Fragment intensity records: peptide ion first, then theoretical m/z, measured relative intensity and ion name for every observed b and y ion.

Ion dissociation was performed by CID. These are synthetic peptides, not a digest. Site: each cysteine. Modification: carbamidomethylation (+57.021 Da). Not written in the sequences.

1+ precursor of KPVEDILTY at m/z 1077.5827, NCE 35
peak 325.223 20 [b3]
peak 396.213 10 [y3]
peak 454.266 60 [b4]
peak 509.297 20 [y4]
peak 569.293 160 [b5]
peak 682.377 490 [b6]
peak 753.367 30 [y6]
peak 795.461 950 [b7]
peak 852.435 70 [y7]
peak 896.509 1000 [b8]
peak 949.488 50 [y8]

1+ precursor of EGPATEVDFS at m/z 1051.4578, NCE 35
peak 456.209 40 [b5]
peak 585.251 110 [b6]
peak 596.256 20 [y5]
peak 684.320 250 [b7]
peak 697.304 50 [y6]
peak 799.347 310 [b8]
peak 865.394 290 [y8]
peak 946.415 1000 [b9]

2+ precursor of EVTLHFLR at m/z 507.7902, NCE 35
peak 286.669 273 [y4^2+]
peak 288.203 182 [y2]
peak 393.735 1000 [y6^2+]
peak 435.271 545 [y3]
peak 443.250 273 [b4]
peak 572.330 909 [y4]
peak 580.309 182 [b5]
peak 685.414 273 [y5]
peak 786.462 727 [y6]

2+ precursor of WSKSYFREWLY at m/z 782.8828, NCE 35
peak 274.119 20 [b2]
peak 295.165 40 [y2]
peak 326.658 20 [b5^2+]
peak 383.698 10 [y5^2+]
peak 402.214 50 [b3]
peak 478.243 20 [b7^2+]
peak 489.246 100 [b4]
peak 542.764 20 [b8^2+]
peak 582.280 10 [y8^2+]
peak 610.287 10 [y4]
peak 635.804 180 [b9^2+]
peak 646.327 300 [y9^2+]
peak 652.309 80 [b5]
peak 689.843 130 [y10^2+]
peak 692.346 1000 [b10^2+]
peak 766.388 110 [y5]
peak 799.377 30 [b6]
peak 913.457 160 [y6]
peak 955.478 60 [b7]
peak 1076.520 160 [y7]
peak 1084.521 90 [b8]
peak 1163.552 400 [y8]
peak 1270.600 60 [b9]
peak 1291.647 50 [y9]
peak 1378.679 20 [y10]
peak 1383.684 30 [b10]

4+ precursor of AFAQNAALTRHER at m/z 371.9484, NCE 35
peak 175.119 10 [y1]
peak 199.779 20 [y4^3+]
peak 219.113 110 [b2]
peak 271.156 30 [y6^3+]
peak 294.835 40 [y7^3+]
peak 318.514 30 [y8^3+]
peak 349.688 100 [y5^2+]
peak 356.528 30 [y9^3+]
peak 399.215 30 [y10^3+]
peak 406.230 400 [y6^2+]
peak 422.894 1000 [y11^3+]
peak 441.220 10 [y3]
peak 441.749 700 [y7^2+]
peak 471.916 140 [y12^3+]
peak 477.267 40 [y8^2+]
peak 532.251 140 [b5]
peak 534.289 70 [y9^2+]
peak 603.289 60 [b6]

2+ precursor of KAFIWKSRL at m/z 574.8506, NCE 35
peak 200.139 30 [b2]
peak 230.650 40 [b4^2+]
peak 288.203 40 [y2]
peak 345.208 70 [y5^2+]
peak 347.208 70 [b3]
peak 375.235 180 [y3]
peak 401.750 50 [y6^2+]
peak 431.253 30 [b7^2+]
peak 460.292 240 [b4]
peak 475.285 390 [y7^2+]
peak 503.330 290 [y4]
peak 509.303 1000 [b8^2+]
peak 510.803 580 [y8^2+]
peak 646.371 90 [b5]
peak 689.409 790 [y5]
peak 774.466 90 [b6]
peak 802.493 370 [y6]
peak 861.498 20 [b7]
peak 949.562 260 [y7]
peak 1017.599 110 [b8]
peak 1020.599 290 [y8]